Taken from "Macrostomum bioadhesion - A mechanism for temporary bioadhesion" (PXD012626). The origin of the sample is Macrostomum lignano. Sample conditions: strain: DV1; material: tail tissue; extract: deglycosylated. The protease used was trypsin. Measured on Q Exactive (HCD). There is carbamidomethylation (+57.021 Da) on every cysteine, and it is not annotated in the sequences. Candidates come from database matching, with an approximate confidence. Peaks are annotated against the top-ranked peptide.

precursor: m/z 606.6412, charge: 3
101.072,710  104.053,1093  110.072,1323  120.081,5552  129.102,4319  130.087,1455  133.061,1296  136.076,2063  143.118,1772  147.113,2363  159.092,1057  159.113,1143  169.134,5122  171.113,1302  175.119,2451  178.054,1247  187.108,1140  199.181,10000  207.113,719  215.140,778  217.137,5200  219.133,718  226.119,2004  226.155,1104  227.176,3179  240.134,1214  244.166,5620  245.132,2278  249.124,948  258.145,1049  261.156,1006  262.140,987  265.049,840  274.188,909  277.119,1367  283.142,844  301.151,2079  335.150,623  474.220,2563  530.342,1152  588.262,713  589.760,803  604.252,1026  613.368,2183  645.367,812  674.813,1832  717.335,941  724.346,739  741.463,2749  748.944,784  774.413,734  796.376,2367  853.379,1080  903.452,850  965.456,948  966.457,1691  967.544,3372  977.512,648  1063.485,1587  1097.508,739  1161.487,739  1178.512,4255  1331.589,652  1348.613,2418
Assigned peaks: 147.113 = y1 +K, 261.156 = y2 +N, 530.342 = y4 +RL, 645.367 = y5 +D, 774.413 = y6 +E, 903.452 = y7 +E, 1063.485 = y8 +C, 1178.512 = y9 +D, 589.760 = y9(2+), 1348.613 = y11 +GI, 674.813 = y11(2+), 724.346 = y12(2+) +V, 796.376 = y14(2+) +GS, 227.176 = b2 +IL, 129.102 = y1-H2O, 130.087 = y1-NH3, 1161.487 = y9-NH3, 1331.589 = y11-NH3, 199.181 = a2, 240.134 = internal LGS-H2O, 258.145 = internal LGS, 301.151 = internal GSVG
Candidates:
#1 ILGSVGIDCEEDRLNK, 99%
Calculated mass: 1816.8989 Da | Precursor mass error: +1.6 ppm | Explained intensity: 39% | Backbone bonds with an ion: 11 of 15 | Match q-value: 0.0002 | Precursor neutral mass: 1816.902 Da